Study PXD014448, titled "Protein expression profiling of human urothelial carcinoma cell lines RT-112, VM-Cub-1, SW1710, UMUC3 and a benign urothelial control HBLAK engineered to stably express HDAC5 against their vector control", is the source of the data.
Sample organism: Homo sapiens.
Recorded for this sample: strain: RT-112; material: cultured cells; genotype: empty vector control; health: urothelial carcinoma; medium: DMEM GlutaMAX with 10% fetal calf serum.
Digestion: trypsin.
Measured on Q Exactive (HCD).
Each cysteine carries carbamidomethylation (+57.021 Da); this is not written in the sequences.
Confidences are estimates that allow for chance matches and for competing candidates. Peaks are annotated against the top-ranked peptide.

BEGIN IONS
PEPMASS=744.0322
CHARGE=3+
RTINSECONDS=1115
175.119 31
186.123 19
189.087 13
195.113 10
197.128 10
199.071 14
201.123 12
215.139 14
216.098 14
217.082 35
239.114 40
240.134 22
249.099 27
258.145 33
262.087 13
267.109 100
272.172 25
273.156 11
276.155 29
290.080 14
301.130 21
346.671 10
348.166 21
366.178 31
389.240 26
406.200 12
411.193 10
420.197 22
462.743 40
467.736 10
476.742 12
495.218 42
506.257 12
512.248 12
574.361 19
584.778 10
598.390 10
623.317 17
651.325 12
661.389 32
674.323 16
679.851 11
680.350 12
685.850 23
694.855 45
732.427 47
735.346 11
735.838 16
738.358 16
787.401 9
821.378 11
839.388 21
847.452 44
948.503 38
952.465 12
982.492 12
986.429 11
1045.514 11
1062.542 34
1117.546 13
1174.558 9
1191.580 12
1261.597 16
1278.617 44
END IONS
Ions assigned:
276.155,y2 +EK
389.240,y3 +I
574.361,y5 +GK
661.389,y6 +S
732.427,y7 +A
847.452,y8 +D
948.503,y9 +T
1062.542,y10 +N
1191.580,y11 +E
1278.617,y12 +S
982.492,y18++
267.109,b2 +HE
366.178,b3 +V
495.218,b4 +E
623.317,b5 +K
839.388,b7 +SE
420.197,b7++
952.465,b8 +I
476.742,b8++
584.778,b10++ +SE
258.145,y2-H2O
1045.514,y10-NH3
1174.558,y11-NH3
1261.597,y12-NH3
249.099,b2-H2O
348.166,b3-H2O
346.671,b6-H2O++
821.378,b7-H2O
411.193,b7-H2O++
467.736,b8-H2O++
239.114,a2
738.358,precursor-NH3+++
186.123,internal GK
189.087,internal SE-CO
199.071,internal SE-H2O
201.123,internal IS
216.098,internal NT
217.082,internal SE
273.156,internal SGK
First choice: HEVEKSEISENTDASGKIEK
Reliability: 0.99
Mods: none; Elemental formula: C92H152N26O38; Monoisotopic mass: 2229.0761 Da; Mass error: -0.6 ppm; Matched intensity: 69%; Precursor neutral mass: 2229.075 Da